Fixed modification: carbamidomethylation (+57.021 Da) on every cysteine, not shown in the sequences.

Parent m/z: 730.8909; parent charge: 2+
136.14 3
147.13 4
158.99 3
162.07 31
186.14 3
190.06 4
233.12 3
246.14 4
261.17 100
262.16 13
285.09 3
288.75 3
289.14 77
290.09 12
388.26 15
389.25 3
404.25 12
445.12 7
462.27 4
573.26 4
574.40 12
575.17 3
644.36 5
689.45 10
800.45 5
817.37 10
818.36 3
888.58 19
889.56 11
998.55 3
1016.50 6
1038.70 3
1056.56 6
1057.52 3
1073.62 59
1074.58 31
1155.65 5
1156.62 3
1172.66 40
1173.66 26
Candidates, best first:
1. (+26.02)-VYVGQAQDGISAVK - favoured, 80%
Identified fragments:
136.14 3 Imm-Y
147.13 4 y1+
158.99 3 ?
162.07 31 ?
186.14 3 ?
190.06 4 ?
233.12 3 ?
246.14 4 y2+
261.17 100 a2+
262.16 13 ?
285.09 3 ?
288.75 3 ?
289.14 77 b2+
290.09 12 ?
388.26 15 b3+
389.25 3 b3+ isotope
404.25 12 y4+
445.12 7 ?
462.27 4 ?
573.26 4 b5+
574.40 12 y6+
575.17 3 ?
644.36 5 b6+
689.45 10 y7+
800.45 5 y8-NH3+
817.37 10 y8+
818.36 3 y8+ isotope
888.58 19 y9+
889.56 11 y9+ isotope
998.55 3 y10-H2O+
1016.50 6 y10+
1038.70 3 ?
1056.56 6 y11-NH3+
1057.52 3 b10+
1073.62 59 y11+
1074.58 31 y11+ isotope
1155.65 5 y12-NH3+
1156.62 3 y12-NH3+ isotope
1172.66 40 y12+
1173.66 26 y12+ isotope

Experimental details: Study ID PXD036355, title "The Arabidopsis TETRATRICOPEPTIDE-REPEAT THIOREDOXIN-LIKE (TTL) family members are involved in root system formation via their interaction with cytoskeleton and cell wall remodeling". The sample under study is from Arabidopsis thaliana. Recorded for this sample: material: seedlings (2-week-old); extract: anti-GFP immunoprecipitate. The proteins underwent trypsin digestion. MS/MS acquired on Orbitrap Fusion. Expect fragment mass errors of up to 0.5 m/z.